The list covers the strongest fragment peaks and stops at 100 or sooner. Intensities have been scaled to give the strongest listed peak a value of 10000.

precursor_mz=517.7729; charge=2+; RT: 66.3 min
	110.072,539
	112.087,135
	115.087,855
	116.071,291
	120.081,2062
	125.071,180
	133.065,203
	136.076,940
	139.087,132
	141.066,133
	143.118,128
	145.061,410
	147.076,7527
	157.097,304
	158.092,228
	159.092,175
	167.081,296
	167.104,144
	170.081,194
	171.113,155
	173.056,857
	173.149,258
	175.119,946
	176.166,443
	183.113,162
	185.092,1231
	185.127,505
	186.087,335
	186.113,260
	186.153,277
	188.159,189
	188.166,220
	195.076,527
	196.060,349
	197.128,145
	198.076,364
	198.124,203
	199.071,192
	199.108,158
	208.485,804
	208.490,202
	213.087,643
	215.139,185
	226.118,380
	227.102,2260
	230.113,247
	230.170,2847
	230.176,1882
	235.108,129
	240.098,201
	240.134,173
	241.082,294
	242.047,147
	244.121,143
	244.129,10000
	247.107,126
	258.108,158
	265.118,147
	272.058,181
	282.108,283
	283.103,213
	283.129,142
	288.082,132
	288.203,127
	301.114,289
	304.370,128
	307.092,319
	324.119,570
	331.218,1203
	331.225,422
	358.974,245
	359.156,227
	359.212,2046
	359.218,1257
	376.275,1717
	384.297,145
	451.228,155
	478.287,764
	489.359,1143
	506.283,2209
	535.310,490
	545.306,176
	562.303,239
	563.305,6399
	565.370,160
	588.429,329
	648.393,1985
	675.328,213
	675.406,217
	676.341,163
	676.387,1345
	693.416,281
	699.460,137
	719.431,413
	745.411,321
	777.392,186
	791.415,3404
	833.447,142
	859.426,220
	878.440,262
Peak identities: {"120.081": "F immonium", "143.118": "int GI-CO", "147.076": "y1+", "171.113": "int GI", "185.092": "int DP-CO", "213.087": "int DP", "226.118": "y2-H2O+", "227.102": "y2-NH3+", "230.170": "whole tag", "244.129": "y2+", "331.218": "a1+", "359.156": "y3+", "359.212": "b1+", "478.287": "a2+", "506.283": "b2+", "535.310": "a3+", "563.305": "b3+", "648.393": "a4+", "676.387": "b4+", "791.415": "b5+"}
Best match: (+229.16)-EFGIDPQ
How sure: 95%
Lower-ranked matches: none close
Elemental formula: C44[13C]4H72N9[15N]O15 | Theoretical neutral mass: 1033.5283 Da | Intensity explained: 63% | Protein match: Glucose-6-phosphate isomerase (GPI, P06744) | Organism: Homo sapiens | Order taken from the database: none

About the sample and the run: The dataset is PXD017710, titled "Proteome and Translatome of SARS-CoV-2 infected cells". The sample was prepared from Homo sapiens. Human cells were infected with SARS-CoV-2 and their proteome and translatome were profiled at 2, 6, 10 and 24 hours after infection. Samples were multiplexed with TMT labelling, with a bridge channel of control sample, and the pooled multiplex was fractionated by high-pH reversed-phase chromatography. Sample details: run type: fraction series; material: cells; fraction: 1. The protease used was trypsin. Spectra from Q Exactive HF, fragmentation method HCD.